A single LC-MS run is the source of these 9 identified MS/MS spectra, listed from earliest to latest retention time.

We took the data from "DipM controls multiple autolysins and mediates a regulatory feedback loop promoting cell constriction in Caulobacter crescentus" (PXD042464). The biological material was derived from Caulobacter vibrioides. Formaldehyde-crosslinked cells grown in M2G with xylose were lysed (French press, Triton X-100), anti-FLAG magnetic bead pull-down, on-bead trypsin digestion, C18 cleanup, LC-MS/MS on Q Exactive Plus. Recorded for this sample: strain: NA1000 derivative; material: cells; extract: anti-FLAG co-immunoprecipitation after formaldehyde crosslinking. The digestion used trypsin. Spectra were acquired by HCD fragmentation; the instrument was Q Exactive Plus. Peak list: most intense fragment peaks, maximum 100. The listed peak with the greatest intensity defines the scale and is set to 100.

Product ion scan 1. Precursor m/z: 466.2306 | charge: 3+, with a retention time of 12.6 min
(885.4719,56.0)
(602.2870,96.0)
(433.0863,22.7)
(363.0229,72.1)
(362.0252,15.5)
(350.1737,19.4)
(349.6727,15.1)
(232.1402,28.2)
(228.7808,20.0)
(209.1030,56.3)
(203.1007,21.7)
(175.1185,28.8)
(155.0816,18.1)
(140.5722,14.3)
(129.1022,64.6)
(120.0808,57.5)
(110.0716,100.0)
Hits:
1. FKHMGPPPGTDGR	0.90
Chemical formula: C61H93N19O17S | Error: -1.3 ppm | Share of listed intensity explained: 51%
Peaks accounted for: 110.07: imm. H, 120.08: imm. F, 155.08: int. GP, 175.12: y1, 232.14: y2, 349.67: b6^2+, 350.17: y7^2+, 602.29: y6

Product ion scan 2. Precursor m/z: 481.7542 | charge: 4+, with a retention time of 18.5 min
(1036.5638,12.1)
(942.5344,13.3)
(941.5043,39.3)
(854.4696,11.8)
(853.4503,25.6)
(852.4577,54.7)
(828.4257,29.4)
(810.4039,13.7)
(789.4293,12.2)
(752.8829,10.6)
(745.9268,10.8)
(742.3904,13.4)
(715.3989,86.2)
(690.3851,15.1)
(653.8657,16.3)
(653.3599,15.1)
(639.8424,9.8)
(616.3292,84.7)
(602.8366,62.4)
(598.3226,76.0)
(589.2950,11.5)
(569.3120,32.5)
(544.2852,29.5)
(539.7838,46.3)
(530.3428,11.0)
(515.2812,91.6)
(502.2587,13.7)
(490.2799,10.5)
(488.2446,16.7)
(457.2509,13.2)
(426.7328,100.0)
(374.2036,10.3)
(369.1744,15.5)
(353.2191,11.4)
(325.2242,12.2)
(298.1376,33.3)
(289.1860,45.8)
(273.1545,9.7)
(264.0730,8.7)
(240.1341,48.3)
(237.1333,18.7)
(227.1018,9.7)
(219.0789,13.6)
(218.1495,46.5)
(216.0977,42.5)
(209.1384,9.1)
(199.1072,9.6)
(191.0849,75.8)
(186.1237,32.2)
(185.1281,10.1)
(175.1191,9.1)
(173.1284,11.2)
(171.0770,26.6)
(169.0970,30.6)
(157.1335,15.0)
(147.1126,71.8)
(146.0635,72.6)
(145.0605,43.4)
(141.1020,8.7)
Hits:
1. MSGASGKTPAAIHVTPEAAK	0.99
Chemical formula: C82H138N24O27S | Error: -0.4 ppm | Share of listed intensity explained: 72%
Peaks accounted for: 141.10: int. PA-CO, 145.06: int. SG, 147.11: y1, 157.13: int. AI-CO, 169.10: int. PA, 185.13: int. AI, 186.12: int. GK, 191.08: a2, 199.11: int. TP, 209.14: int. HV-CO, 216.10: int. SGA, 218.15: y2, 219.08: b2, 227.10: int. PE, 237.13: int. HV, 240.13: int. PAA, 273.15: int. SGK, 289.19: y3, 298.14: int. PEA, 353.22: int. PAAI, 369.17: int. PEAA, 374.20: int. SGKT, 426.73: y8^2+, 490.28: int. PAAIH, 515.28: y5, 569.31: y18^3+, 598.32: y19^3+, 602.84: y12^2+, 616.33: y6, 653.36: y13^2+, 653.87: y13^2+ M+1, 715.40: y7, 789.43: y16^2+, 852.46: y8

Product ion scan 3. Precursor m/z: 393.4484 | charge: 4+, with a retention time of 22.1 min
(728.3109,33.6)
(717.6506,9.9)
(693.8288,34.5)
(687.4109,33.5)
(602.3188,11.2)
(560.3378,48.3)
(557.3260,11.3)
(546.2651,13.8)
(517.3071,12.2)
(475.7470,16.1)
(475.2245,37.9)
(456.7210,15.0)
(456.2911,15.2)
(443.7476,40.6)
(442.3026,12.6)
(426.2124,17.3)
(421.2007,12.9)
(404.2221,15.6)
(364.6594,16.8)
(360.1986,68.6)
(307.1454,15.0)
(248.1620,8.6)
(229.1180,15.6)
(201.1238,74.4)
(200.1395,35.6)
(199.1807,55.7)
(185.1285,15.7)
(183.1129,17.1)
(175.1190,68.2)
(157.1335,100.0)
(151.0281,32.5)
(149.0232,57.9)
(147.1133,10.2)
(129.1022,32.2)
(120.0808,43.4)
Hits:
1. ALDGFRHDLADGQR	0.90
Chemical formula: C66H103N23O22 | Error: -0.2 ppm | Share of listed intensity explained: 37%
Peaks accounted for: 120.08: imm. F, 157.13: a2, 175.12: y1, 185.13: b2, 360.20: y3, 456.72: b8^2+, 475.22: y4, 546.27: y5, 693.83: y12^2+

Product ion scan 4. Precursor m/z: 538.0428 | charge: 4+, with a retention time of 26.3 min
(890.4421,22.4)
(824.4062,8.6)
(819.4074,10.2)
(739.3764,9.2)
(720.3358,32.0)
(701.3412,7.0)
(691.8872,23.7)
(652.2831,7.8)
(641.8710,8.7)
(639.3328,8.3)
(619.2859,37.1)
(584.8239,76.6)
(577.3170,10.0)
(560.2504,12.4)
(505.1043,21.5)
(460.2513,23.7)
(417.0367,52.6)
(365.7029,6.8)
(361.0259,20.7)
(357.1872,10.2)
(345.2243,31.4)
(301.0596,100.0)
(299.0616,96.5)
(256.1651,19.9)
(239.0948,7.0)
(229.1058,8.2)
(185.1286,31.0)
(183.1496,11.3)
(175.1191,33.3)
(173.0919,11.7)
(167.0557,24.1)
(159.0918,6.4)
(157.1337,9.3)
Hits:
1. AERPGQQTIPRDQLVDAVR	0.90
Chemical formula: C90H153N31O30 | Error: +1.0 ppm | Share of listed intensity explained: 27%
Peaks accounted for: 173.09: a2, 175.12: y1, 345.22: y3, 357.19: b3, 460.25: y4, 584.82: y10^2+, 691.89: y12^2+, 739.38: b13^2+
Likely interfering peptide: LAAVTPDMTR, charge 2, m/z 537.79; its peaks: 185.13: b2, 256.17: b3, 619.29: y5, 720.34: y6, 819.41: y7, 890.44: y8

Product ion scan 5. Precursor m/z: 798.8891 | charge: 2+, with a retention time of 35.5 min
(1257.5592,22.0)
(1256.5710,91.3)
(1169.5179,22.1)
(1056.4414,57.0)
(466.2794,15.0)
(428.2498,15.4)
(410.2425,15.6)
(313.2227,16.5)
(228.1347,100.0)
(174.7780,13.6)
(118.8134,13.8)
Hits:
1. GGLLSLDEAC[+57.0215]DRYK	0.90
Chemical formula: C67H109N19O24S | Error: +1.4 ppm | Share of listed intensity explained: 83%
Peaks accounted for: 228.13: b3, 410.24: b5-H2O, 428.25: b5, 466.28: y3, 1056.44: y8, 1169.52: y9, 1256.57: y10

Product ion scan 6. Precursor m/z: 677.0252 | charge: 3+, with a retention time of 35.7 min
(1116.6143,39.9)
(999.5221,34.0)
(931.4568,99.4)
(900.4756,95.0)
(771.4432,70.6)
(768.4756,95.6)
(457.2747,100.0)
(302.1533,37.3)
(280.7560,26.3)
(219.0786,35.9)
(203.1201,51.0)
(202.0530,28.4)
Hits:
1. AM[+15.9949]IGKEVGEVVEVNTPGGVK	0.90
Chemical formula: C87H149N23O30S | Error: -1.2 ppm | Share of listed intensity explained: 56%
Peaks accounted for: 219.08: b2, 457.27: y5, 771.44: y8, 900.48: y9, 931.46: b9

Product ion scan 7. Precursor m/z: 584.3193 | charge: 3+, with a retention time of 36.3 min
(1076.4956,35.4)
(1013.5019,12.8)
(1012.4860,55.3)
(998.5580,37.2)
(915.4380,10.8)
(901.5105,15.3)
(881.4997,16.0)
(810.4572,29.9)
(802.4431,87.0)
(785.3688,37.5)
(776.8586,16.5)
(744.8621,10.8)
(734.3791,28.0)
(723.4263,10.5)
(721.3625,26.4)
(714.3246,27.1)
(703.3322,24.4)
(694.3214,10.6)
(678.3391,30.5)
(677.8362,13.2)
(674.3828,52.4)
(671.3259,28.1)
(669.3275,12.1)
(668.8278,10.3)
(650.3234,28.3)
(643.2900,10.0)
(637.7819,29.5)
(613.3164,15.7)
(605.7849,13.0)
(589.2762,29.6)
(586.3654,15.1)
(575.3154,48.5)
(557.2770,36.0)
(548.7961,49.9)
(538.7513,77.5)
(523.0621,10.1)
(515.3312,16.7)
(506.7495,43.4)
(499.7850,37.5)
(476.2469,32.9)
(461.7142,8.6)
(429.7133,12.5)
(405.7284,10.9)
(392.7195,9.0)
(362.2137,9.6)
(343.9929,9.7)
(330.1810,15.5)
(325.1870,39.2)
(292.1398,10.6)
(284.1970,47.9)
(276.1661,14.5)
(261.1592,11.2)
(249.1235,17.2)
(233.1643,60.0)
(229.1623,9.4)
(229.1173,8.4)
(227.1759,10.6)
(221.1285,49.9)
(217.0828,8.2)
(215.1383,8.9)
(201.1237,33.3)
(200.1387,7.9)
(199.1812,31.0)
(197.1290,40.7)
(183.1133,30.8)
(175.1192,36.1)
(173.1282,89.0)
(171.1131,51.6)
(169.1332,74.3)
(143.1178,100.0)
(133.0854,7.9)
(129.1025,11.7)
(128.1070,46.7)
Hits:
1. GILLEEGSAASHAGIVAR	0.99
Chemical formula: C75H127N23O25 | Error: -0.7 ppm | Share of listed intensity explained: 23%
Peaks accounted for: 143.12: a2, 171.11: b2, 175.12: y1, 284.20: b3, 362.21: y7^2+, 405.73: y8^2+, 515.33: y5, 548.80: y12^2+, 586.37: y6, 613.32: y13^2+, 668.83: y14-H2O^2+, 669.33: y14-NH3^2+, 677.84: y14^2+, 723.43: y7, 734.38: y15^2+, 810.46: y8, 881.50: y9

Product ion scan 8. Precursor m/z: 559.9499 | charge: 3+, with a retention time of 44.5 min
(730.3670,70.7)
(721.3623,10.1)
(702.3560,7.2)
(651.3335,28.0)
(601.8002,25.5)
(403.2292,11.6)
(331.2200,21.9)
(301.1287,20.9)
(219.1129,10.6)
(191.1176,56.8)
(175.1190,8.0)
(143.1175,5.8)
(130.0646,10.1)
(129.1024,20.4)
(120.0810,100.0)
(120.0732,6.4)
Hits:
1. AFGTVGLAEEAWDRR	0.90
Chemical formula: C74H112N22O23 | Error: +0.5 ppm | Share of listed intensity explained: 80%
Peaks accounted for: 120.08: imm. F, 175.12: y1, 191.12: a2, 219.11: b2, 331.22: y2, 601.80: y10^2+, 651.33: y11^2+, 721.36: y13-H2O^2+, 730.37: y13^2+

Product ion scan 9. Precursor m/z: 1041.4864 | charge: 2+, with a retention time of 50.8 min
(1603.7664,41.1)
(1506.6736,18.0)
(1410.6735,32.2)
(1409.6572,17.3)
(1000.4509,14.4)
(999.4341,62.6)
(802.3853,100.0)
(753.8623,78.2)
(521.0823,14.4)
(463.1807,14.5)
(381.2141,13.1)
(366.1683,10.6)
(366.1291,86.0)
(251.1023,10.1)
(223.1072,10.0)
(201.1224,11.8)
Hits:
1. SYDIPPPELAPGGEYDFSK	0.90
Chemical formula: C96H136N20O32 | Error: -2.3 ppm | Share of listed intensity explained: 78%
Peaks accounted for: 223.11: a2, 251.10: b2, 366.13: b3, 381.21: y3, 753.86: y14^2+, 802.39: y15^2+, 999.43: y9, 1409.66: y13, 1603.77: y15